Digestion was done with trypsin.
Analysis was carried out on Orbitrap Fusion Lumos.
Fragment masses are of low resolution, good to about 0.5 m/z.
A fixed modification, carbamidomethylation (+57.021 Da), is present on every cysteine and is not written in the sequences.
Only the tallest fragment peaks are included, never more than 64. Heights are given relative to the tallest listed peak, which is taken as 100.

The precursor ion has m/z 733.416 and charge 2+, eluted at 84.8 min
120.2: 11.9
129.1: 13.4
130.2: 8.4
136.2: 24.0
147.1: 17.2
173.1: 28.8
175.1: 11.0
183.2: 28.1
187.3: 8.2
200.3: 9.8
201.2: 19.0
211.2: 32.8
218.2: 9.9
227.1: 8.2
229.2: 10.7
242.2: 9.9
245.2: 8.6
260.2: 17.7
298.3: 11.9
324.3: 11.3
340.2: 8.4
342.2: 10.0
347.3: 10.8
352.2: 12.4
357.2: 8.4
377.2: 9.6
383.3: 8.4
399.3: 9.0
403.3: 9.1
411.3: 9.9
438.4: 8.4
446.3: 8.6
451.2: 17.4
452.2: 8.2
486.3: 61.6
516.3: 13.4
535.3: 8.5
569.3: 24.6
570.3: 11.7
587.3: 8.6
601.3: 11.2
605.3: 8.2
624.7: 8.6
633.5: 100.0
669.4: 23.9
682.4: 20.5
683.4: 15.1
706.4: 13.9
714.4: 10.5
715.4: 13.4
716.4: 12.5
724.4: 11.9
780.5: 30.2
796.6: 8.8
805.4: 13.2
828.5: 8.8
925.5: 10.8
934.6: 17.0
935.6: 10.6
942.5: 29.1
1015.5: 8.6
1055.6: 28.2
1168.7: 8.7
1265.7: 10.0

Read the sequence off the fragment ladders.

For precursor m/z 733.416 and charge 2+: neutral mass 1464.817 Da.

y ions: C-terminus first, starting mass water plus a proton (19.018):
y1 147.1: +128.1 = K/Q
y2 260.2: +113.1 = L/I
y4 486.3: +226.1 = perhaps E + P, or L/I + L/I (order unknown)
y5 601.3: +115.0 = D
y6 714.4: +113.1 = L/I
y7 828.5: +114.1 = N
y8 942.5: +114.0 = N
y9 1055.6: +113.1 = L/I
y10 1168.7: +113.1 = L/I
y11 1265.7: +97.0 = P
Subtract the last y ion from the whole peptide (MH+): 200.1 = perhaps A + E, or L/I + S, or T + V (order unknown)

Start at 1.007 (a proton) and follow the b series from the N-terminus:
b2 201.2: +200.2 = perhaps A + E, or L/I + S, or T + V (order unknown)
b3 298.3: +97.1 = P
b4 411.3: +113.0 = L/I

From these steps alone: [200.2]PLLNNLD[226.1]L(K/Q). Mass does not tell L from I, so L stands for either.

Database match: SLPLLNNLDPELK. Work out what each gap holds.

The gap of 200.2 is SL, calculated 200.116.
The gap of 226.1 is PE, calculated 226.095.
Total: 1464.819 Da calculated, 1464.817 Da from the precursor.

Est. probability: 0.99
Marked peaks:
129.1 y(1)-H2O
147.1 y(1)
173.1 a(2)
183.2 b(2)-H2O
201.2 b(2)
242.2 y(2)-H2O
260.2 y(2)
298.3 b(3)
383.3 a(4)
411.3 b(4)
486.3 y(4)
601.3 y(5)
633.5 y(11)++
714.4 y(6)
828.5 y(7)
925.5 y(8)-NH3
942.5 y(8)
1055.6 y(9)
1168.7 y(10)
1265.7 y(11)